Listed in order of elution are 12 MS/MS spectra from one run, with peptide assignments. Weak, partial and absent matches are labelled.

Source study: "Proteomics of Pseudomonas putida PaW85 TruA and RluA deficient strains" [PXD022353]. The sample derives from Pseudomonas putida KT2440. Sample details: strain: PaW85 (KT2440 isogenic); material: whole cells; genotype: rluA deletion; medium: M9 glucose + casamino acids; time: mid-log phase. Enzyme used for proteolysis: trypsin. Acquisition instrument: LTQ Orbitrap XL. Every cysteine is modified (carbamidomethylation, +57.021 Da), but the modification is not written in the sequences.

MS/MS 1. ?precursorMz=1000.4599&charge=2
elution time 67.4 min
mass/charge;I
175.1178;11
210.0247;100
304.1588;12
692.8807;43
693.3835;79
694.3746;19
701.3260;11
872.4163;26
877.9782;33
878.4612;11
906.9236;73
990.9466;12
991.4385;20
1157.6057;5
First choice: ADEWKAPEAEPGEREER with an M+1 precursor
Posterior probability: 0.90
From protein: Peptidase (PP_1908, Q88LM2)
Order not shown by the fragments: A1-D2, E3-A6, P7-E10, P11-E15
Ion assignments: y1 (175.12); y2 (304.16); b6 (701.33); y7 (872.42); y15^2 (906.92); p-18^2 (990.95); p-17^2 (991.44)

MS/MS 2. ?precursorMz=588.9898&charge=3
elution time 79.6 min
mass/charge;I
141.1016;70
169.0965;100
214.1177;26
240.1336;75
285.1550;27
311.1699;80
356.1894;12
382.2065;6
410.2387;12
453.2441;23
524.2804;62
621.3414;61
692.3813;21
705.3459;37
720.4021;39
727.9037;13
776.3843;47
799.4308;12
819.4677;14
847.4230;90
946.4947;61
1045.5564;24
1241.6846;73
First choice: PAAAAAAPVVVAAGDRTEK
Posterior probability: 0.99
Error: -3.1 ppm
From protein: Dihydrolipoyllysine-residue succinyltransferase component of 2-oxoglutarate dehydrogenase complex (sucB, Q88FB0)
Order not shown by the fragments: P1-A2, P8-V9, G14-K19
Ion assignments: a2 (141.10); b2 (169.10); internal AAA (214.12); b3 (240.13); internal AAAA (285.16); b4 (311.17); b5 (382.21); b6 (453.24); b7 (524.28); y14^2 (692.38); y6 (705.35); b9 (720.40); y15^2 (727.90); y7 (776.38); b10 (819.47); y8 (847.42); y9 (946.49); y10 (1045.56); y12 (1241.68)

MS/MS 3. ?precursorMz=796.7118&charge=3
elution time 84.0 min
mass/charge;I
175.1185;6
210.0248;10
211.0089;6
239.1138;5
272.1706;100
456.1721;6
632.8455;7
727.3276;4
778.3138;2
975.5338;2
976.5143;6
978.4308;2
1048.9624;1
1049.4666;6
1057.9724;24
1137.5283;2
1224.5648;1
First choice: HTSDEAHIFVGVQTHPENDPR with an M+2 precursor
Posterior probability: 0.90
From protein: L-threonine dehydratase (ilvA-II, Q88CN1)
Order not shown by the fragments: H1-T2, S3-H7, I8-V10, G11-H15, P16-D19
Ion assignments: y1 (175.12); b2 (239.11); y2 (272.17); internal PEND (456.17); y6 (727.33); b7 (778.31); b19-18^2 (1048.96); b19-17^2 (1049.47); b19^2 (1057.97); b10 (1137.53)

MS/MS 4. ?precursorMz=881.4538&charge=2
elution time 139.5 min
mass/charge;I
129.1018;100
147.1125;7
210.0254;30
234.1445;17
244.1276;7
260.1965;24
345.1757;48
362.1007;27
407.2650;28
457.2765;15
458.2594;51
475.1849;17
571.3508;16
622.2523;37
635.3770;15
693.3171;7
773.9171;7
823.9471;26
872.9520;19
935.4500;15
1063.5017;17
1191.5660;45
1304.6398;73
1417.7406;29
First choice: TN[Deamidated]KIIQQLEAEQMSK
Posterior probability: 0.45
Also possible: TN[Deamidated]KIIQQIEAEQMSK [0.45]
Ion assignments for the leading candidate: y1-18 (129.10); y1 (147.11); y2 (234.14); internal N[Deamidated]K (244.13); b3 (345.18); b4 (458.26); b5 (571.35); y6 (693.32); y8 (935.45); y9 (1063.50); y10 (1191.57); y11 (1304.64); y12 (1417.74)

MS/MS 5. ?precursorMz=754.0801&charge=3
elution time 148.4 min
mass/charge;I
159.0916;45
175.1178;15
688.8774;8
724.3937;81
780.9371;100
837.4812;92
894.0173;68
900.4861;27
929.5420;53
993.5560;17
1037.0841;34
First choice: WSQALLIAVNNGSAHVAPVRR with an M+1 precursor
Posterior probability: 0.85
From protein: CrfX protein (PP_2086, Q88L49)
Order not shown by the fragments: V9-R20
Ion assignments: W immonium (159.09); y1 (175.12); y13^2 (688.88); y14^2 (724.39); y15^2 (780.94); y16^2 (837.48); y17^2 (894.02); y18^2 (929.54); y19^2 (993.56); y20^2 (1037.08)

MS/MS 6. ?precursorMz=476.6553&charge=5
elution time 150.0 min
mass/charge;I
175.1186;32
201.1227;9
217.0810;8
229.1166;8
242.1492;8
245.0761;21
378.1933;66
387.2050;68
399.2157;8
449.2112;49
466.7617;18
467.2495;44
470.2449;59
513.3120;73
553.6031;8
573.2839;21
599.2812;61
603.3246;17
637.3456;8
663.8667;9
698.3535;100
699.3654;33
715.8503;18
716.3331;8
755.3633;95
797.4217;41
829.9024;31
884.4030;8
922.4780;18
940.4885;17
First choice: EALQRGEGVLADTGALVVETGHR with an M+1 precursor
Posterior probability: 0.90
From protein: Phosphoenolpyruvate carboxykinase (ATP) (pckA, A5VX32)
Order not shown by the fragments: E1-V9, L10-L16, T20-H22
Ion assignments: y1 (175.12); internal GAL (242.15); y7^2 (399.22); y4 (470.24); y5 (599.28); b6-18 (637.35); y6 (698.35); y7 (797.42); b9-18 (922.48); b9 (940.49)

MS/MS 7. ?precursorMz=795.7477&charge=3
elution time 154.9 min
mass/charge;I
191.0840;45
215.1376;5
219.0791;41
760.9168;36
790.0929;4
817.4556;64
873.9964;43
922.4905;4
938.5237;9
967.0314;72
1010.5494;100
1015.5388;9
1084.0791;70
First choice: AM[Oxidation]FSGEIINASEGRPVLHTALR
Posterior probability: 0.65
Also possible: SMFSGEIINASEGRPVLHTALR [0.25]
Ion assignments for the leading candidate: a2 (191.08); b2 (219.08); y14^2 (760.92); y15^2 (817.46); y16^2 (874.00); y17^2 (938.52); y18^2 (967.03); y19^2 (1010.55); y20^2 (1084.08)

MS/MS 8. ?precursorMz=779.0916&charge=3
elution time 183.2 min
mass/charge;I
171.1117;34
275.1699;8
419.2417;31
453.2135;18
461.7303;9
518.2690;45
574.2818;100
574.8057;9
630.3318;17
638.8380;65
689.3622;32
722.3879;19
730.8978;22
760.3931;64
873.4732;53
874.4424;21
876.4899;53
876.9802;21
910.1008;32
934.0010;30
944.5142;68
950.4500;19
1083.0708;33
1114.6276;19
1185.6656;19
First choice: QSAINRHDLIAGIALATELNGR with an M+2 precursor
Posterior probability: 0.90
From protein: Glycosyl transferase, group 2 family protein (PP_1792, Q88LY4)
Order not shown by the fragments: Q1-D8, T17-R22
Ion assignments: internal GI (171.11); b8-17^2 (453.21); b8^2 (461.73); b9^2 (518.27); b10^2 (574.81); b12-17^2 (630.33); b12^2 (638.84); y6 (689.36); b14-17^2 (722.39); b14^2 (730.90); y7 (760.39); y8 (873.47); y9 (944.51); y11 (1114.63); y12 (1185.67)

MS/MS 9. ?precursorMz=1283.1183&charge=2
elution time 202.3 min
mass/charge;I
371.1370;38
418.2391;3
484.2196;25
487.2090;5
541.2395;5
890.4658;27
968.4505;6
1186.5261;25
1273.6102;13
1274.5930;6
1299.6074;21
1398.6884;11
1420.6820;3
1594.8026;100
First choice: CQ[Ammonia-loss]VLGENGKPVTLSMGCYGIGVSR
Posterior probability: 0.35
Ion assignments: b3 (371.14); y4 (418.24); b4 (484.22); b5 (541.24); y9 (968.45); y11 (1186.53); p-17^2 (1274.59); y12 (1299.61)

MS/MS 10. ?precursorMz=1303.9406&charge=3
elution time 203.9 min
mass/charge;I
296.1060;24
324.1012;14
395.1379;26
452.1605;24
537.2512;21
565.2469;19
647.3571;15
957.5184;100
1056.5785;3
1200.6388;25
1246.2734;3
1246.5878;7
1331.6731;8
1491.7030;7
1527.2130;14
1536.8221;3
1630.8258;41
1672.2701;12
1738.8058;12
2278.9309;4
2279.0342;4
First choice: CYAGIYQATIEDCKVN[Deamidated]GAFDPTTMGSVPNVGLMAQK with an M+2 precursor
Posterior probability: 0.80
Also possible: CYAGIYQATIEDCKVNGAFDPTTMGSVPNVGLMAQK with an M+3 precursor [0.05]
From protein: Isocitrate dehydrogenase [NADP] (idh, Q88FS1)
Ion assignments for the leading candidate: a2 (296.11); b2 (324.10); b3 (395.14); b4 (452.16); a5 (537.25); b5 (565.25); y6 (647.36); y9 (957.52); y10 (1056.58); y12 (1200.64); y13 (1331.67); y16 (1630.83); y31^2 (1672.27)

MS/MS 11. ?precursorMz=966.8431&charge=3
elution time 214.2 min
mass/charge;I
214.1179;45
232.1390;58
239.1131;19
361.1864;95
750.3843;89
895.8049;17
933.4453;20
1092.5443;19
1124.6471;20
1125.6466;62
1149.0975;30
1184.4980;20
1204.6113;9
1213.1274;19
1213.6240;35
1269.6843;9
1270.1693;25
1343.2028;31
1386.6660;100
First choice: NVFLQLNADKIAGKPENIVENMIN[Deamidated]GR
Posterior probability: 0.90
Error: +0.2 ppm
From protein: Elongation factor Ts (tsf, Q88MH9)
Order not shown by the fragments: N1-V2, L6-K14, P15-I18, V19-N24, G25-R26
Ion assignments: b2 (214.12); y2 (232.14); b3 (361.19); y24^3 (895.80); y8 (933.45); y21^2 (1149.10); y22-17^2 (1204.61); y22^2 (1213.13); y22^2+i (1213.62); y24^2 (1343.20); y12 (1386.67)

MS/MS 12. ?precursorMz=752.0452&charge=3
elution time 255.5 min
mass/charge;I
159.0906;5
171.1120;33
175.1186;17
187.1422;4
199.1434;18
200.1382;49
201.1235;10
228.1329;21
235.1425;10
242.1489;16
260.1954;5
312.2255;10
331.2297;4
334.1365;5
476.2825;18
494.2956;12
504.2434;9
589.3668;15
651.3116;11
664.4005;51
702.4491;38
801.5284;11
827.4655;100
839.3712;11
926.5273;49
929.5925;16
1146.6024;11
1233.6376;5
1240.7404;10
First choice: VAAFDVSLGCSGYVYGLYAIK with an M+1 precursor
Posterior probability: 0.99
From protein: Beta-ketoacyl-acyl-carrier-protein synthase I (PP_4379, Q88ES4)
Order not shown by the fragments: V1-A2, F4-D5, V6-C10, S11-Y13, G16-L17, I20-K21
Ion assignments: b2 (171.11); internal SL (201.12); b3 (242.15); y2 (260.20); y3 (331.23); internal AFD (334.14); y4-18 (476.28); y4 (494.30); b5 (504.24); y6 (664.40); y7 (827.47); y8 (926.53); y11 (1233.64)